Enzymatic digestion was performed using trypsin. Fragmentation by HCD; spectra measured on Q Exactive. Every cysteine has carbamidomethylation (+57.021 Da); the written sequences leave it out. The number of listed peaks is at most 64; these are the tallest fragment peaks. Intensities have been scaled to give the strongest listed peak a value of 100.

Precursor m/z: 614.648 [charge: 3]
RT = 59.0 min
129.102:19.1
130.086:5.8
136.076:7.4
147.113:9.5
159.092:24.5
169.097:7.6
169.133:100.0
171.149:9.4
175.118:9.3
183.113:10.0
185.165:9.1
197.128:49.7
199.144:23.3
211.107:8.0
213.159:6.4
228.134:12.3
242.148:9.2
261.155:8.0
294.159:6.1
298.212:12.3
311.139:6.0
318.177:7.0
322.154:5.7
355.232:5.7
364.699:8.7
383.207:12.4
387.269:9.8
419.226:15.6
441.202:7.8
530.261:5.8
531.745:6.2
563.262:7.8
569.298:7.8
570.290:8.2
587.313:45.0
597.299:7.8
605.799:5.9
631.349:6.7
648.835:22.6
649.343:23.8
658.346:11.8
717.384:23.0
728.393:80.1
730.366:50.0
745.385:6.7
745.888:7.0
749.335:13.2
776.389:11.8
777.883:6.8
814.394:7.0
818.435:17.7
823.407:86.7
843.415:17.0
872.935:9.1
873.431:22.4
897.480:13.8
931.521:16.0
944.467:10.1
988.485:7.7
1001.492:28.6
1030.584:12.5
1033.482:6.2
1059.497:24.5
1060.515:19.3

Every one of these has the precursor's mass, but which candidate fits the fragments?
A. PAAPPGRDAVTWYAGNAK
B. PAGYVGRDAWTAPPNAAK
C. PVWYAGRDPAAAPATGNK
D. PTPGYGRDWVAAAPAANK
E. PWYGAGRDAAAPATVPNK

Option C, PVWYAGRDPAAAPATGNK. Ion matches (b and y): 3 for A, 4 for B, 14 for C, 4 for D and 3 for E.

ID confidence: 0.99
Assignments: 147.113 is y1 +K, 261.155 is y2 +N, 318.177 is y3 +G, 419.226 is y4 +T, 587.313 is y6 +PA, 294.159 is y6(2+), 658.346 is y7 +A, 897.480 is y10 +PAA, 648.835 is y14(2+), 730.366 is y15(2+) +Y, 823.407 is y16(2+) +W, 872.935 is y17(2+) +V, 197.128 is b2 +PV, 383.207 is b3 +W, 129.102 is y1-H2O, 130.086 is y1-NH3, 569.298 is y6-H2O, 570.290 is y6-NH3, 814.394 is y16-H2O(2+), 169.133 is a2, 169.097 is int(PA), 136.076 is Y immonium, 159.092 is W immonium